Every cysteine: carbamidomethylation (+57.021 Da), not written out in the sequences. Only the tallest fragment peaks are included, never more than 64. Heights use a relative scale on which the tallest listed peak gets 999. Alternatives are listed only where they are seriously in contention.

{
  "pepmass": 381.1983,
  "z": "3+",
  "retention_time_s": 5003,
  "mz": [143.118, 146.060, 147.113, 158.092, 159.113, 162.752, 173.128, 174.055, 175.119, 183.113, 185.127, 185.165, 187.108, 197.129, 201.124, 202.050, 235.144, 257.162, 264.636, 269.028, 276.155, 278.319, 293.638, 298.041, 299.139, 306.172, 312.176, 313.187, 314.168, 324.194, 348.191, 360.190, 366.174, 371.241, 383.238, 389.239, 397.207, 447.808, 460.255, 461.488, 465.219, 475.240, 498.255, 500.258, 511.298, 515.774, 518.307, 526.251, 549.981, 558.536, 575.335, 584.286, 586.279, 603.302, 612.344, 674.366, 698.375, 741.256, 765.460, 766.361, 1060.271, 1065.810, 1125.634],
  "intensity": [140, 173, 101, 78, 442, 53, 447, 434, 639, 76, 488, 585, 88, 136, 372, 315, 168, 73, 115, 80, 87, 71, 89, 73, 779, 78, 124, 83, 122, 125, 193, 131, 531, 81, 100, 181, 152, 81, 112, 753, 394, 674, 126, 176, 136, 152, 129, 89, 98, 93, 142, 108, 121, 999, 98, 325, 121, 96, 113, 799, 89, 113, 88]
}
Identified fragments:
158.092 → y1-NH3
175.119 → y1
185.165 → a2
293.638 → y4-NH3++
312.176 → y2
465.219 → y6++
475.240 → y3
586.279 → y4-NH3
603.302 → y4
766.361 → y5
Possible identities:
1. LVYYQYHR 0.99
Theoretical neutral mass: 1140.5716 Da; Share of listed intensity explained: 32%; Protein's organism: Homo sapiens; Order not shown by the fragments: L1-V2

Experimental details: Taxonomy: Homo sapiens. SILAC arginine labelling, urea lysis, 1:1 mixing, Lys-C and trypsin digestion, HILIC peptide fractionation, nano reversed-phase C18 50 cm column LC-MS/MS on a Q Exactive, Top10 data-dependent acquisition. Conditions of this sample: strain: U2OS; material: whole cell lysate; method: SILAC (light vs heavy arginine), Q Exactive Top10 DDA. Fragmentation was carried out by HCD.